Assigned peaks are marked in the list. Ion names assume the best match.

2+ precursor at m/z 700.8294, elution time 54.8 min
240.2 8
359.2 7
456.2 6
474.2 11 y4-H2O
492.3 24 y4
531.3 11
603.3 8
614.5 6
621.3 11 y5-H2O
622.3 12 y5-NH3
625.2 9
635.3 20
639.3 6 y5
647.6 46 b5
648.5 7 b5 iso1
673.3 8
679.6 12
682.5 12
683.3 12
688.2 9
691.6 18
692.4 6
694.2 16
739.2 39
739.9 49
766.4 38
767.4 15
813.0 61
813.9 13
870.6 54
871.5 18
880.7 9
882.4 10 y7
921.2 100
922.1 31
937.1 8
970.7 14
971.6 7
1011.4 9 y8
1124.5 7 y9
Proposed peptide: YLLEQDFPGM[+31.9898]R [40%]; else another sequence or form [60%]
Observed mass: 1399.644 Da

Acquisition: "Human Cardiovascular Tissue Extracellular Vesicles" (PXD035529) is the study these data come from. Experimental condition: organism: Homo sapiens; material: carotid artery tissue extracellular vesicles. Peptides were produced with trypsin as the protease. Instrument = Orbitrap Fusion Lumos; fragmentation = CID. Fragment m/z values are accurate only to about 0.5.